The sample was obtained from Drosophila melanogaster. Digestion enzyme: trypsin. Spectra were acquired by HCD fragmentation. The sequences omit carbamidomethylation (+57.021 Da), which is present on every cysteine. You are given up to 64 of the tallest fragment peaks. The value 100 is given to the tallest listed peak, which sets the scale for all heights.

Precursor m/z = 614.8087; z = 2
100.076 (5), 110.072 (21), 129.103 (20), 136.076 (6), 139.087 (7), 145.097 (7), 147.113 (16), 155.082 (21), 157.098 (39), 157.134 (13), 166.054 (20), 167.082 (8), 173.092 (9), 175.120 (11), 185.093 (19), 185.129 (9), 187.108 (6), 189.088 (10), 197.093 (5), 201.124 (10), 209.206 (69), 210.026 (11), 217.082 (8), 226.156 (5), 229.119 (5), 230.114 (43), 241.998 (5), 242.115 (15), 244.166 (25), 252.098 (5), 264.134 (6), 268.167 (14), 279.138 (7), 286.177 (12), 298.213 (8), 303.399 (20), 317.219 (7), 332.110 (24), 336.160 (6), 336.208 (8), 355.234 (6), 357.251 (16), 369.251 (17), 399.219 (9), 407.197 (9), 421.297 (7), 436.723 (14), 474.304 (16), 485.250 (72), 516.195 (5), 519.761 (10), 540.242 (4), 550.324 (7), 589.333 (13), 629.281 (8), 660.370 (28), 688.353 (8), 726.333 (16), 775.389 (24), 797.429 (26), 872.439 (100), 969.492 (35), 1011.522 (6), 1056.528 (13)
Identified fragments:
m/z 147.113: y1
m/z 244.166: y2
m/z 357.251: y3
m/z 688.353: y6
m/z 775.389: y7
m/z 872.439: y8
m/z 436.723: y8(2+)
m/z 969.492: y9
m/z 485.250: y9(2+)
m/z 1056.528: y10
m/z 173.092: b2
m/z 129.103: y1-H2O
m/z 226.156: y2-H2O
m/z 519.761: y10-H2O(2+)
m/z 155.082: b2-H2O
m/z 242.115: b3-H2O
m/z 145.097: a2
m/z 332.110: internal-SED
m/z 516.195: internal-PSSED
m/z 629.281: internal-PSSEDL
Top hit: ATSPPSSEDLPK (prob. 0.99)
Modified residues: none
Molecular formula: C52H85N13O21
Theoretical neutral mass: 1227.5983 Da
Precursor error: +3.7 ppm
Backbone bonds with an ion: 8 of 11
Peptide ends: one end was not made by the enzyme